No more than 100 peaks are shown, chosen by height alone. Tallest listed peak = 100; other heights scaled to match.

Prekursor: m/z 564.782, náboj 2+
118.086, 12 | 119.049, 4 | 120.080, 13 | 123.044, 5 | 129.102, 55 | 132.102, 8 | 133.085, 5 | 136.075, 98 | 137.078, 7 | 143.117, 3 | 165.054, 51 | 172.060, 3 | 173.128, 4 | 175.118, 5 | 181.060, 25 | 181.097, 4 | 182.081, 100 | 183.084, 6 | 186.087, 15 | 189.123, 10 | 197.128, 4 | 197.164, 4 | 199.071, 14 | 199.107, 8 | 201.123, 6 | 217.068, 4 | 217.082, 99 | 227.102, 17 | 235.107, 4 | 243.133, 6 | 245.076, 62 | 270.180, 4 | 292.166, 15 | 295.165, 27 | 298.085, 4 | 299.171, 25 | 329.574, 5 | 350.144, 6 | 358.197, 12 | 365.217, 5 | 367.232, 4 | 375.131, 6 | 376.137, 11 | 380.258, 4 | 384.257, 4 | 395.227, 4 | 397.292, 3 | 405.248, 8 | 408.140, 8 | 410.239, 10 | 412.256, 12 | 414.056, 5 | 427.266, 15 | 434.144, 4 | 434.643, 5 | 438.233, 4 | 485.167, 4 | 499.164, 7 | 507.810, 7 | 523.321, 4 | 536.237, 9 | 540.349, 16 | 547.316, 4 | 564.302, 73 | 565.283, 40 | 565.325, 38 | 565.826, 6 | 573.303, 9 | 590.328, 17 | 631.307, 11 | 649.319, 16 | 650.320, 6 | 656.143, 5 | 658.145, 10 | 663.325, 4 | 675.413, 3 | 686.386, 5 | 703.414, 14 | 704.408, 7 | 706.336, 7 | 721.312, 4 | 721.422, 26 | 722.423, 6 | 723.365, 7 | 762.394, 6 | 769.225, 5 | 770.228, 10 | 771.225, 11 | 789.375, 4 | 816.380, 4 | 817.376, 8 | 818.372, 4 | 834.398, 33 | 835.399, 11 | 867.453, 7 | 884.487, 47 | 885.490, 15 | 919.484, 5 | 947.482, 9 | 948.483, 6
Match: DEYKIGQLY (prob. 0.99)
PTMs: none
Formula: C52H77N11O17
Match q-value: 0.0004
Species: Homo sapiens
Explained peaks: 182.08 is y1 | 295.17 is y2 | 721.42 is y6 | 884.49 is y7 | 245.08 is b2 | 408.14 is b3 | 536.24 is b4 | 649.32 is b5 | 706.34 is b6 | 834.40 is b7 | 947.48 is b8 | 867.45 is y7-NH3 | 631.31 is b5-H2O | 816.38 is b7-H2O | 817.38 is b7-NH3 | 217.08 is a2 | 919.48 is a8 | 186.09 is int. GQ | 292.17 is int. YK | 299.17 is int. IGQ | 405.25 is int. YKI | 412.26 is int. IGQL | 427.27 is int. KIGQ | 136.08 is Y immonium | 137.08 is Y immonium 13C | 183.08 is y1 13C | 650.32 is b5 13C | 722.42 is y6 13C | 818.37 is b7-NH3 13C | 835.40 is b7 13C | 885.49 is y7 13C | 948.48 is b8 13C

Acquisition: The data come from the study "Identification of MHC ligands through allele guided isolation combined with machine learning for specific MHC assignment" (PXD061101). Biological source: Homo sapiens. Keep in mind that nobody digested this sample with a protease before measuring it. Spectra were acquired by HCD fragmentation; the instrument was Q Exactive.